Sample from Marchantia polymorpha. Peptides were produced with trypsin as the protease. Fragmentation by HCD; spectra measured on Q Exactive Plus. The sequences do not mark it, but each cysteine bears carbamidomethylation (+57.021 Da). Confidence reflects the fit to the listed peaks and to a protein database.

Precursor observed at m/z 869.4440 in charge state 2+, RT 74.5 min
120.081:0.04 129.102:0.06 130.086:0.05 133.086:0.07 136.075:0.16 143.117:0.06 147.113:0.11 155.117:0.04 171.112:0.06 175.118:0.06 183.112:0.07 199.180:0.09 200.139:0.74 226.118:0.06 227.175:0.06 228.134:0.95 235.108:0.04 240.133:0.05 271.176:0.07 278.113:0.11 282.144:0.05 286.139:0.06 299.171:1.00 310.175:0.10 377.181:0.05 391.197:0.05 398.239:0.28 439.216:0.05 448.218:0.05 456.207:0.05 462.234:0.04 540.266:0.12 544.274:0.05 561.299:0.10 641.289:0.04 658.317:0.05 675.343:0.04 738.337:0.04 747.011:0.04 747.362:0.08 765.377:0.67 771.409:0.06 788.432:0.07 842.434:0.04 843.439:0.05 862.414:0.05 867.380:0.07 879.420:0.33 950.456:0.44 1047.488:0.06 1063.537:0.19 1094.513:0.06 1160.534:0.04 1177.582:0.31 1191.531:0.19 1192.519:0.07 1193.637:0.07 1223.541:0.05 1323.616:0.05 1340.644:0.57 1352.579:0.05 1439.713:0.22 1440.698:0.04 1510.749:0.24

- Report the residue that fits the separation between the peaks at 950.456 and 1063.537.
  Taking the difference yields 113.081, in agreement with leucine or isoleucine (L/I), residue mass 113.084.

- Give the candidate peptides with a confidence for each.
  NIAVYNLANPQTEYK (very high, 99%)

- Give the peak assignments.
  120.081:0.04 [unassigned] 129.102:0.06 [y1-18] 130.086:0.05 [y1-17] 133.086:0.07 [unassigned] 136.075:0.16 [Imm-Y] 143.117:0.06 [AV-28 internal] 147.113:0.11 [y1] 155.117:0.04 [unassigned] 171.112:0.06 [AV internal] 175.118:0.06 [unassigned] 183.112:0.07 [unassigned] 199.180:0.09 [unassigned] 200.139:0.74 [a2] 226.118:0.06 [PQ internal] 227.175:0.06 [unassigned] 228.134:0.95 [b2] 235.108:0.04 [unassigned] 240.133:0.05 [unassigned] 271.176:0.07 [a3] 278.113:0.11 [YN internal] 282.144:0.05 [b3-17] 286.139:0.06 [unassigned] 299.171:1.00 [b3] 310.175:0.10 [y2] 377.181:0.05 [VYN internal] 391.197:0.05 [YNL internal] 398.239:0.28 [b4] 439.216:0.05 [y3] 448.218:0.05 [AVYN internal] 456.207:0.05 [PQTE internal] 462.234:0.04 [YNLA internal] 540.266:0.12 [y4] 544.274:0.05 [b5-17] 561.299:0.10 [b5] 641.289:0.04 [unassigned] 658.317:0.05 [b6-17] 675.343:0.04 [b6] 738.337:0.04 [unassigned] 747.011:0.04 [unassigned] 747.362:0.08 [y6-18] 765.377:0.67 [y6] 771.409:0.06 [unassigned] 788.432:0.07 [b7] 842.434:0.04 [b8-17] 843.439:0.05 [unassigned] 862.414:0.05 [unassigned] 867.380:0.07 [unassigned] 879.420:0.33 [y7] 950.456:0.44 [y8] 1047.488:0.06 [unassigned] 1063.537:0.19 [y9] 1094.513:0.06 [unassigned] 1160.534:0.04 [unassigned] 1177.582:0.31 [y10] 1191.531:0.19 [unassigned] 1192.519:0.07 [unassigned] 1193.637:0.07 [unassigned] 1223.541:0.05 [unassigned] 1323.616:0.05 [y11-17] 1340.644:0.57 [y11] 1352.579:0.05 [unassigned] 1439.713:0.22 [y12] 1440.698:0.04 [unassigned] 1510.749:0.24 [y13]

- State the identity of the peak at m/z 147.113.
  The ion observed at m/z 147.113 is y1. It represents the last residue (K), charge 1+.